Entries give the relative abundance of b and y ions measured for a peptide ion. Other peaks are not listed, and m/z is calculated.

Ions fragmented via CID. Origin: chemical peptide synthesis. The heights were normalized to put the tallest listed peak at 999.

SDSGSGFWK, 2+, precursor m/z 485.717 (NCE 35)
m=147.113 i=53 [y1]
m=203.066 i=447 [b2]
m=290.098 i=105 [b3]
m=333.192 i=158 [y2]
m=384.687 i=79 [y7²⁺]
m=434.152 i=79 [b5]
m=442.201 i=53 [y8²⁺]
m=480.261 i=53 [y3]
m=537.282 i=184 [y4]
m=624.314 i=158 [y5]
m=638.242 i=53 [b7]
m=681.336 i=263 [y6]
m=768.367 i=999 [y7]
m=824.321 i=79 [b8]

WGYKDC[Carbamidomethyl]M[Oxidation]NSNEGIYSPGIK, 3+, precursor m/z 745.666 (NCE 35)
m=244.108 i=30 [b2]
m=389.229 i=20 [y7²⁺]
m=407.171 i=50 [b3]
m=414.271 i=160 [y4]
m=479.183 i=10 [b7²⁺]
m=501.303 i=230 [y5]
m=535.266 i=30 [b4]
m=536.205 i=30 [b8²⁺]
m=539.282 i=20 [y10²⁺]
m=579.721 i=90 [b9²⁺]
m=582.798 i=20 [y11²⁺]
m=636.742 i=130 [b10²⁺]
m=639.820 i=10 [y12²⁺]
m=650.293 i=50 [b5]
m=664.366 i=999 [y6]
m=701.264 i=509 [b11²⁺]
m=713.338 i=130 [y13²⁺]
m=729.774 i=110 [b12²⁺]
m=777.451 i=360 [y7]
m=786.316 i=220 [b13²⁺]
m=793.353 i=80 [y14²⁺]
m=810.324 i=30 [b6]
m=834.472 i=749 [y8]
m=850.866 i=40 [y15²⁺]
m=867.848 i=80 [b14²⁺]
m=911.364 i=40 [b15²⁺]
m=914.914 i=60 [y16²⁺]
m=957.359 i=40 [b7]
m=963.515 i=190 [y9]
m=988.401 i=40 [b17²⁺]
m=996.445 i=100 [y17²⁺]
m=1024.956 i=80 [y18²⁺]
m=1044.943 i=40 [b18²⁺]
m=1071.402 i=30 [b8]
m=1077.557 i=150 [y10]
m=1158.434 i=30 [b9]
m=1164.589 i=30 [y11]
m=1272.477 i=20 [b10]
m=1278.632 i=20 [y12]
m=1425.668 i=20 [y13]

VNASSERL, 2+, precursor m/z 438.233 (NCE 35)
m=132.102 i=10 [y1]
m=214.119 i=519 [b2]
m=285.156 i=270 [b3]
m=288.203 i=40 [y2]
m=331.677 i=20 [y6²⁺]
m=372.188 i=180 [b4]
m=388.698 i=90 [y7²⁺]
m=417.246 i=110 [y3]
m=504.278 i=460 [y4]
m=588.262 i=30 [b6]
m=591.310 i=599 [y5]
m=662.347 i=999 [y6]
m=744.363 i=30 [b7]
m=776.390 i=110 [y7]

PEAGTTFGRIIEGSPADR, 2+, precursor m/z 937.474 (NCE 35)
m=458.236 i=50 [y4]
m=459.227 i=10 [b9²⁺]
m=545.268 i=20 [y5]
m=585.815 i=30 [y11²⁺]
m=602.289 i=340 [y6]
m=659.349 i=20 [y12²⁺]
m=731.332 i=40 [y7]
m=760.397 i=10 [y14²⁺]
m=792.904 i=10 [b16²⁺]
m=824.426 i=999 [y16²⁺]
m=844.416 i=40 [y8]
m=850.418 i=10 [b17²⁺]
m=888.947 i=30 [y17²⁺]
m=917.448 i=60 [b9]
m=957.500 i=50 [y9]
m=1030.532 i=20 [b10]
m=1143.616 i=50 [b11]
m=1272.658 i=280 [b12]
m=1329.680 i=20 [b13]
m=1416.712 i=60 [b14]
m=1418.739 i=10 [y13]
m=1584.802 i=10 [b16]
m=1699.829 i=320 [b17]

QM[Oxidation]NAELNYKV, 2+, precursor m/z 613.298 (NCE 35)
m=246.181 i=393 [y2]
m=276.101 i=74 [b2]
m=390.144 i=42 [b3]
m=409.245 i=457 [y3]
m=461.181 i=64 [b4]
m=475.751 i=53 [y8²⁺]
m=523.287 i=935 [y4]
m=549.268 i=74 [y9²⁺]
m=554.758 i=202 [b9²⁺]
m=590.224 i=191 [b5]
m=636.372 i=999 [y5]
m=703.308 i=85 [b6]
m=765.414 i=893 [y6]
m=817.351 i=128 [b7]
m=836.451 i=170 [y7]
m=950.494 i=425 [y8]
m=980.414 i=202 [b8]
m=1097.530 i=11 [y9]
m=1108.509 i=32 [b9]

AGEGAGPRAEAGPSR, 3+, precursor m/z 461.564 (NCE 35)
m=244.135 i=40 [y5²⁺]
m=258.108 i=80 [b3]
m=315.130 i=40 [b4]
m=359.204 i=50 [y3]
m=384.193 i=20 [b9²⁺]
m=386.167 i=100 [b5]
m=416.225 i=70 [y4]
m=443.188 i=60 [b6]
m=448.715 i=70 [b10²⁺]
m=470.752 i=280 [y9²⁺]
m=484.233 i=50 [b11²⁺]
m=487.262 i=80 [y5]
m=499.262 i=879 [y10²⁺]
m=512.744 i=30 [b12²⁺]
m=534.781 i=260 [y11²⁺]
m=563.292 i=999 [y12²⁺]
m=616.305 i=10 [y6]
m=627.813 i=190 [y13²⁺]
m=656.324 i=260 [y14²⁺]

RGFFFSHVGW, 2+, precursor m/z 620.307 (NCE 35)
m=205.097 i=130 [y1]
m=262.119 i=90 [y2]
m=361.187 i=70 [y3]
m=440.217 i=999 [b7²⁺]
m=489.751 i=589 [b8²⁺]
m=498.246 i=70 [y4]
m=508.267 i=60 [b4]
m=518.262 i=559 [b9²⁺]
m=585.278 i=70 [y5]
m=655.335 i=110 [b5]
m=732.346 i=20 [y6]
m=742.367 i=230 [b6]
m=879.415 i=430 [y7]
m=978.494 i=90 [b8]
m=1035.516 i=160 [b9]

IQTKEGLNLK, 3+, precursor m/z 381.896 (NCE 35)
m=130.602 i=11 [y2²⁺]
m=147.113 i=21 [y1]
m=242.150 i=161 [b2]
m=260.197 i=11 [y2]
m=300.671 i=21 [b5²⁺]
m=343.198 i=21 [b3]
m=374.240 i=32 [y3]
m=401.245 i=32 [y7²⁺]
m=442.745 i=54 [b8²⁺]
m=451.769 i=999 [y8²⁺]
m=487.324 i=21 [y4]
m=499.287 i=64 [b9²⁺]
m=515.798 i=569 [y9²⁺]
m=544.345 i=54 [y5]
m=673.388 i=64 [y6]

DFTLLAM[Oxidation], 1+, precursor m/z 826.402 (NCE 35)
m=237.090 i=20 [y2]
m=263.103 i=20 [b2]
m=350.174 i=140 [y3]
m=364.150 i=80 [b3]
m=463.258 i=60 [y4]
m=477.234 i=270 [b4]
m=564.306 i=170 [y5]
m=590.318 i=799 [b5]
m=661.356 i=999 [b6]
m=711.375 i=20 [y6]

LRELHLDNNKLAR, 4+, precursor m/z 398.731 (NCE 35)
m=135.600 i=13 [b2²⁺]
m=175.119 i=91 [y1]
m=180.124 i=78 [y3²⁺]
m=201.131 i=13 [y5³⁺]
m=244.171 i=39 [y4²⁺]
m=246.156 i=441 [y2]
m=256.663 i=13 [b4²⁺]
m=270.192 i=182 [b2]
m=277.487 i=13 [y7³⁺]
m=293.168 i=13 [b7³⁺]
m=301.193 i=52 [y5²⁺]
m=315.182 i=26 [y8³⁺]
m=325.193 i=545 [b5²⁺]
m=331.182 i=39 [b8³⁺]
m=358.214 i=311 [y6²⁺]
m=359.240 i=999 [y3]
m=360.868 i=428 [y9³⁺]
m=369.196 i=91 [b9³⁺]
m=381.735 i=441 [b6²⁺]
m=411.895 i=13 [b10³⁺]
m=415.728 i=208 [y7²⁺]
m=439.248 i=454 [b7²⁺]
m=441.577 i=39 [y11³⁺]
m=449.589 i=169 [b11³⁺]
m=472.270 i=726 [y8²⁺]
m=473.269 i=363 [b12³⁺]
m=487.335 i=156 [y4]
m=493.611 i=78 [y12³⁺]
m=496.270 i=441 [b8²⁺]
m=512.319 i=311 [b4]
m=540.799 i=337 [y9²⁺]
m=553.291 i=298 [b9²⁺]
m=601.378 i=26 [y5]
m=617.339 i=182 [b10²⁺]
m=649.378 i=143 [b5]
m=762.462 i=26 [b6]

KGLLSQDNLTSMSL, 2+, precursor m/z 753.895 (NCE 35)
m=219.134 i=50 [y2]
m=299.208 i=20 [b3]
m=350.174 i=50 [y3]
m=371.708 i=10 [b7²⁺]
m=412.292 i=70 [b4]
m=428.730 i=10 [b8²⁺]
m=437.206 i=70 [y4]
m=485.272 i=20 [b9²⁺]
m=499.324 i=40 [b5]
m=535.796 i=20 [b10²⁺]
m=538.254 i=110 [y5]
m=579.312 i=120 [b11²⁺]
m=627.382 i=170 [b6]
m=644.832 i=160 [b12²⁺]
m=651.338 i=70 [y6]
m=688.348 i=999 [b13²⁺]
m=742.409 i=60 [b7]
m=765.381 i=10 [y7]
m=856.452 i=40 [b8]
m=880.408 i=20 [y8]
m=969.536 i=220 [b9]
m=1008.467 i=30 [y9]
m=1070.584 i=340 [b10]
m=1095.499 i=90 [y10]
m=1157.616 i=200 [b11]
m=1208.583 i=20 [y11]
m=1288.657 i=250 [b12]
m=1378.688 i=30 [y13]

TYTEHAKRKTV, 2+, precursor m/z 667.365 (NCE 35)
m=265.118 i=50 [b2]
m=347.229 i=70 [y3]
m=366.166 i=40 [b3]
m=420.264 i=90 [y7²⁺]
m=484.785 i=70 [y8²⁺]
m=494.254 i=60 [b8²⁺]
m=503.330 i=340 [y4]
m=535.309 i=559 [y9²⁺]
m=558.301 i=999 [b9²⁺]
m=608.825 i=470 [b10²⁺]
m=616.841 i=130 [y10²⁺]
m=631.425 i=260 [y5]
m=632.267 i=180 [b5]
m=702.462 i=340 [y6]
m=703.305 i=300 [b6]
m=831.400 i=150 [b7]
m=839.521 i=450 [y7]
m=968.564 i=140 [y8]
m=987.501 i=150 [b8]
m=1069.611 i=110 [y9]

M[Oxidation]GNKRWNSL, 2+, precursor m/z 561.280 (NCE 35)
m=452.216 i=666 [b7²⁺]
m=459.251 i=166 [y7²⁺]
m=487.762 i=333 [y8²⁺]
m=495.732 i=999 [b8²⁺]
m=519.256 i=166 [y4]
m=603.303 i=333 [b5]
m=675.357 i=666 [y5]
m=789.382 i=166 [b6]